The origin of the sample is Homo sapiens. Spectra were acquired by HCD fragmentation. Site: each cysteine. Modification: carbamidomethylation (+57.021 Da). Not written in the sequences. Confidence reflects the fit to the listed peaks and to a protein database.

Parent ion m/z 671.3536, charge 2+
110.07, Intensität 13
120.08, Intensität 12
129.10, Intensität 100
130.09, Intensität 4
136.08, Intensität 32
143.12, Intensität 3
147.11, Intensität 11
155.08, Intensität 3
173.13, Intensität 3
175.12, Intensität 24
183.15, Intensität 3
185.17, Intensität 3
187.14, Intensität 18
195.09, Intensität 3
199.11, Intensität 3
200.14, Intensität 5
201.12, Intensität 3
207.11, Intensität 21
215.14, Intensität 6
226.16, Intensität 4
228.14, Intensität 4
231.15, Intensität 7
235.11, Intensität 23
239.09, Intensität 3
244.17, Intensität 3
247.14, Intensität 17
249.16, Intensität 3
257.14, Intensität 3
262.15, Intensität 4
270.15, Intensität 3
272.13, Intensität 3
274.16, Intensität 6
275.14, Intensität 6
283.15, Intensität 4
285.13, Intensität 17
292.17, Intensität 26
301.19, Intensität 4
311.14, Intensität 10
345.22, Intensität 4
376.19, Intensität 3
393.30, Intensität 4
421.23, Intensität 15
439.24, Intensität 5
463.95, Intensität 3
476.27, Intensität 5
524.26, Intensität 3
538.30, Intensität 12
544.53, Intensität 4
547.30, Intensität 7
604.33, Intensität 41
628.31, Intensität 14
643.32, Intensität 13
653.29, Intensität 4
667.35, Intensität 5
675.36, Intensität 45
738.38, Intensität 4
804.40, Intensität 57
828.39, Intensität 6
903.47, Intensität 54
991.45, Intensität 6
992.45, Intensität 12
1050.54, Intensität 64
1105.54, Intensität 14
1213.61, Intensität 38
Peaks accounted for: imm. F at 120.08, imm. Y at 136.08, y1 at 175.12, FV internal at 247.14, b2-H2O at 274.16, b2-NH3 at 275.14, YF-CO internal at 283.15, b2 at 292.17, YF internal at 311.14, y3 at 345.22, FVE internal at 376.19, b3-H2O at 421.23, b3 at 439.24, y4 at 476.27, b4 at 538.30, y5 at 547.30, y6 at 604.33, b5 at 667.35, y7 at 675.36, b6 at 738.38, y8 at 804.40, y9 at 903.47, y10 at 1050.54, y11 at 1213.61
Sequence: KYFVEAGAMAVR
How sure: very high, 99%
Mods: none; Precursor mass error: +1.2 ppm; Explained intensity: 57%; Backbone bonds with an ion: 10 of 11; Source protein: T-complex protein 1 subunit alpha (TCP1, P17987); Species: Homo sapiens; Measured neutral mass: 1340.693 Da; Order taken from the database: A10-V11